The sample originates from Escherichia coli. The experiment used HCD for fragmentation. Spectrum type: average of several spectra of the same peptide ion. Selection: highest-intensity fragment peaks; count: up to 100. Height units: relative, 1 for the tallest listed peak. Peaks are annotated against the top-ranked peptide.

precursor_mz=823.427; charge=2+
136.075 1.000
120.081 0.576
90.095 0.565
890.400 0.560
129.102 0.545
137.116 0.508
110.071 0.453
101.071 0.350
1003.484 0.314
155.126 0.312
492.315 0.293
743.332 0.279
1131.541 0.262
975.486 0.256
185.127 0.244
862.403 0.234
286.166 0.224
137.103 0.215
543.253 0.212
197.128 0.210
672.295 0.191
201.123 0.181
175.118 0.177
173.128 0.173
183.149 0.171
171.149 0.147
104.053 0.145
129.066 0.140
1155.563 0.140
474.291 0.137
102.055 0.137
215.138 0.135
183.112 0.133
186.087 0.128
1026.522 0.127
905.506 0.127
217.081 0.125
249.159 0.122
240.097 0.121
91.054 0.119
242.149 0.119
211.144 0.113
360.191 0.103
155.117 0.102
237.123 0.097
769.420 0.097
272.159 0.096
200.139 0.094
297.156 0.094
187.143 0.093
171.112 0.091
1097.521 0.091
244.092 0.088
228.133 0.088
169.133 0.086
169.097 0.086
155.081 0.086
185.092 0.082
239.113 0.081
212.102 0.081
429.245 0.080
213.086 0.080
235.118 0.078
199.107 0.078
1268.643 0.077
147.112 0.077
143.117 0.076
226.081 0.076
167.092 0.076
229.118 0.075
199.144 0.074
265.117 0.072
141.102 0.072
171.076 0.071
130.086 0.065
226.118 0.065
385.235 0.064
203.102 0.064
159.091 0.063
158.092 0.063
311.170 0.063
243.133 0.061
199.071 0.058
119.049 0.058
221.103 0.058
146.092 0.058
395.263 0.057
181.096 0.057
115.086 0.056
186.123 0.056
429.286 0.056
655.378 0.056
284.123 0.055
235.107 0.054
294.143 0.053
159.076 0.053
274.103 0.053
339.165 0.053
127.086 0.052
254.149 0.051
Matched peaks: 101.071 -> immonium Q, 102.055 -> immonium E, 136.075 -> immonium Y, 185.127 -> y1, 187.143 -> a2, 197.128 -> b2-H2O, 215.138 -> b2, 360.191 -> b3-H2O, 395.263 -> y3, 492.315 -> y4, 655.378 -> y5, 769.420 -> y6, 1026.522 -> y8, 1155.563 -> y9, 1268.643 -> y10
Best candidate: ITYLEQENYPPLR[Label:13C(6)15N(4)] [99%]
Elemental formula: C69[13C]6H114N14[15N]4O23
Monoisotopic mass: 1644.8387 Da
Share of listed intensity explained: 21%
Protein: 3-phosphoshikimate 1-carboxyvinyltransferase (aroA, P0A6D3)